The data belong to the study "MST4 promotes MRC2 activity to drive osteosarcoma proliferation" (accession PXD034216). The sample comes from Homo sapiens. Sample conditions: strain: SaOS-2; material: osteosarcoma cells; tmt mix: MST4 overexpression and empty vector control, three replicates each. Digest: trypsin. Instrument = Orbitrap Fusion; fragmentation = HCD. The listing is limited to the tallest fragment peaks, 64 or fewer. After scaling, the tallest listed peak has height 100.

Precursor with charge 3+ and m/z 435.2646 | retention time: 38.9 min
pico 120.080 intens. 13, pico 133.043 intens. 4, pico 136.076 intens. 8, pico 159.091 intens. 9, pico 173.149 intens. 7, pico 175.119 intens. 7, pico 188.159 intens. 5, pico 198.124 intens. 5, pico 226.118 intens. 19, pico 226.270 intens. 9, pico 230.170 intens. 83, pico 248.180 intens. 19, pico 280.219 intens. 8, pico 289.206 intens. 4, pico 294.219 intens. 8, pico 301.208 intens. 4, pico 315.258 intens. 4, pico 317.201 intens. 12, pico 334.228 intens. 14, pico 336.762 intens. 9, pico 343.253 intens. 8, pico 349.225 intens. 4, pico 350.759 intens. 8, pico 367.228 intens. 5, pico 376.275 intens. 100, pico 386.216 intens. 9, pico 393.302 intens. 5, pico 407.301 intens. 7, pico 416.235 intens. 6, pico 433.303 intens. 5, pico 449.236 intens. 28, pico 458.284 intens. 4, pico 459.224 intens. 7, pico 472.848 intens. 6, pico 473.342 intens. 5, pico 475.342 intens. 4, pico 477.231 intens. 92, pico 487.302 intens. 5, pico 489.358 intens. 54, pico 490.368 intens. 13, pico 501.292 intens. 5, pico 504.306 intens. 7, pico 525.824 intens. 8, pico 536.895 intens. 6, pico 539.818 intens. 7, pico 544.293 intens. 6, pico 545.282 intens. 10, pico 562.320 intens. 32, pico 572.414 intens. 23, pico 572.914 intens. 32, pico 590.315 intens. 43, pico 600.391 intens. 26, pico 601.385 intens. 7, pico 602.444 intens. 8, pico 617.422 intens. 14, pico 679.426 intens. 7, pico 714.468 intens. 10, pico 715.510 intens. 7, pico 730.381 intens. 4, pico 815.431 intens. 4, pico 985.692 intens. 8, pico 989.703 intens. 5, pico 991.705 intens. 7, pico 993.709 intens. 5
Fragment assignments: 376.275 (y1); 489.358 (y2); 617.422 (y3); 714.468 (y4); 317.201 (b1); 477.231 (b2); 590.315 (b3); 815.431 (b5); 600.391 (y3-NH3); 349.225 (y4-NH3 2+); 459.224 (b2-H2O); 289.206 (a1); 449.236 (a2); 562.320 (a3); 198.124 (int. PQ-CO); 226.118 (int. PQ); 133.043 (imm(C(cam))); 230.170 (intact tag)
What it could be:
1. (tmt)-SC(cam)LPQIK(tmt)	0.98
Molecular formula: C52[13C]8H104N12[15N]2O15S | Precursor error: -1.2 ppm | Bonds covered: 6 of 6 | Measured neutral mass: 1302.772 Da | Residues whose order the peaks leave open: none